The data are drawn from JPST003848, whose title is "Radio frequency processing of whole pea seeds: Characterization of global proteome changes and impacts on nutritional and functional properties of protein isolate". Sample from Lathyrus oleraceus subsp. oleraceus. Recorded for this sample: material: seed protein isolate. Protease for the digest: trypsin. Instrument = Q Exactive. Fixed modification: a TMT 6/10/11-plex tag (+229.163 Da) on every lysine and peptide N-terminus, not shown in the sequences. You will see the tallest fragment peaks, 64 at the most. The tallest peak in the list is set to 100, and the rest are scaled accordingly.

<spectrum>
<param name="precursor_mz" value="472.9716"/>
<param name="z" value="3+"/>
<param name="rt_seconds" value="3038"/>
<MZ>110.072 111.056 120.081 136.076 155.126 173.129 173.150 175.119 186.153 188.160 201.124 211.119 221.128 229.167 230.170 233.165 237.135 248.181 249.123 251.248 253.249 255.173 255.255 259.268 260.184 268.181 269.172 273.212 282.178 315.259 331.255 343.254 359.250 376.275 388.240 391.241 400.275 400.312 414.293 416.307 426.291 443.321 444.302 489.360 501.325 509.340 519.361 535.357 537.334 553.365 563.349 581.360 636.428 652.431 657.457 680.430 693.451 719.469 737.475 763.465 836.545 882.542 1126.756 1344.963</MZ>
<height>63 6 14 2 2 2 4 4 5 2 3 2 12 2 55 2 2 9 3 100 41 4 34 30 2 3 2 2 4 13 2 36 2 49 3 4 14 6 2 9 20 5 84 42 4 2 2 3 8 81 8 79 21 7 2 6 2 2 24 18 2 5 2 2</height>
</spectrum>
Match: LTHVTFLK
Chance of being right: 99%
Also possible: none
Modifications: only the fixed ones; Molecular formula: C62[13C]8H115N13[15N]2O15; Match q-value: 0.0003; Neutral mass: 1415.893 Da
Assigned peaks: [(444.302, "b2"), (553.365, "a3"), (581.360, "b3"), (110.072, "Imm-H"), (230.170, "cleaved tag"), (376.275, "y1"), (489.360, "y2"), (343.254, "b1"), (737.475, "y4"), (636.428, "y3"), (426.291, "b2-18"), (763.465, "b5-18"), (120.081, "Imm-F"), (315.259, "a1"), (221.128, "int(TF-28)"), (416.307, "a2"), (563.349, "b3-18"), (652.431, "a4"), (680.430, "b4"), (391.241, "b5^2+"), (282.178, "b3-18^2+"), (201.124, "int(VT)"), (249.123, "int(TF)"), (836.545, "y5"), (359.250, "y1-17"), (173.129, "int(VT-28)"), (719.469, "y4-18"), (237.135, "int(HV)")]